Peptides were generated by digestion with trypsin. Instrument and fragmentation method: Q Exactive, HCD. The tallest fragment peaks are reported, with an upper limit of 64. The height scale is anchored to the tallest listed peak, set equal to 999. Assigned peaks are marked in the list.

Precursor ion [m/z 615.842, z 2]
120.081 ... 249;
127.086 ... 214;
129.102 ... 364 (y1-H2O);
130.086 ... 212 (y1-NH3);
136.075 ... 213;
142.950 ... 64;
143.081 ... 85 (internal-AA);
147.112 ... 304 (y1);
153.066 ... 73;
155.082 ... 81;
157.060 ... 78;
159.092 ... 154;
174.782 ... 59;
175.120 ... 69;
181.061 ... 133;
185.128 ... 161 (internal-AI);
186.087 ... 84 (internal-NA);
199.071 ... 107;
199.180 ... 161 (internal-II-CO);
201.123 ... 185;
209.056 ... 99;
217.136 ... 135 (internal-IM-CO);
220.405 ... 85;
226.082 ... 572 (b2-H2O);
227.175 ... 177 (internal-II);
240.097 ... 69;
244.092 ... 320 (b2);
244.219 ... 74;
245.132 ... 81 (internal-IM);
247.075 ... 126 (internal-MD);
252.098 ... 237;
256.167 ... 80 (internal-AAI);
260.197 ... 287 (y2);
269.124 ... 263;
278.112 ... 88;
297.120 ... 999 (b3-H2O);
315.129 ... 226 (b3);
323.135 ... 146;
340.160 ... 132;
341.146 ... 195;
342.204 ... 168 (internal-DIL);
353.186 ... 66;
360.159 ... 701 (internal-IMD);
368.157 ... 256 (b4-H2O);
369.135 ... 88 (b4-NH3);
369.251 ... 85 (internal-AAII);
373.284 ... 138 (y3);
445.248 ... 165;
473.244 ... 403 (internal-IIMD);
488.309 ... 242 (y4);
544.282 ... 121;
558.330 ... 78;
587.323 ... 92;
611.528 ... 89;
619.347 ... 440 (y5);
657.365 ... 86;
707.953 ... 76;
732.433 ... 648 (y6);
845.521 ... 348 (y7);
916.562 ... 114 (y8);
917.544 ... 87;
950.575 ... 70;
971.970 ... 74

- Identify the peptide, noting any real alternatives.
  ENAAIIMDILK - confident

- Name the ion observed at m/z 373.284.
  The peak at m/z 373.284 is y3: the last 3 residues (ILK), charge 1+.